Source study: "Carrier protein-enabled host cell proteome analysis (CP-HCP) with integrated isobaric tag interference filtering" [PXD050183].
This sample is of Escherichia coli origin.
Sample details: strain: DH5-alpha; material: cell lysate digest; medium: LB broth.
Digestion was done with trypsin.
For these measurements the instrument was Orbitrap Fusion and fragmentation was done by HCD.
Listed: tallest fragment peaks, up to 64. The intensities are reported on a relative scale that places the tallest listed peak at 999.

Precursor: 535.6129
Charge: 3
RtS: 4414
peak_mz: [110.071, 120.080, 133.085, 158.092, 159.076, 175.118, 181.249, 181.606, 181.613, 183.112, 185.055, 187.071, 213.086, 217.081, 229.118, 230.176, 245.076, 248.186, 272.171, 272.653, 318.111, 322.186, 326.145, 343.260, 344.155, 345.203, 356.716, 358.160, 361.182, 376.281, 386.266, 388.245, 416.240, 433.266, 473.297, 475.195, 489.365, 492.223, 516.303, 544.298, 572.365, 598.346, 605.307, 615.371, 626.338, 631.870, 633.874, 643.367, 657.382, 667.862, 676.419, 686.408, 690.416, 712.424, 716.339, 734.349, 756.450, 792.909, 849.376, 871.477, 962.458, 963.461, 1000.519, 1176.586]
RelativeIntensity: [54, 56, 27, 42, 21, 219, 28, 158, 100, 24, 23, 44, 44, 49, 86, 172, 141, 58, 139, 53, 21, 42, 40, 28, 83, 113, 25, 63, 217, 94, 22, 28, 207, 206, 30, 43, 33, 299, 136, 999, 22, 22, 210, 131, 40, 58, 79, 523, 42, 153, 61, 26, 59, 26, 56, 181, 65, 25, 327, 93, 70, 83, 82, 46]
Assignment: [TMT6plex]-DAQVLDELMGER
Est. probability: 0.99
Mass error: +5.6 ppm | Cleavages seen: 10 of 11 | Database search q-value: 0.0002 | From protein: Polyribonucleotide nucleotidyltransferase (pnp, Q8X9M3)
Matched peaks:
175.118	y1
361.182	y3
492.223	y4
605.307	y5
734.349	y6
849.376	y7
962.458	y8
345.203	b1
416.240	b2
544.298	b3
643.367	b4
756.450	b5
871.477	b6
1000.519	b7
158.092	y1-17
344.155	y3-17
475.195	y4-17
716.339	y6-18
626.338	b4-17
388.245	a2
516.303	a3
615.371	a4
159.076	int. GE-28
187.071	int. GE
217.081	int. DE-28
229.118	int. LD
245.076	int. DE
318.111	int. MGE
358.160	int. LDE
963.461	y8 M+1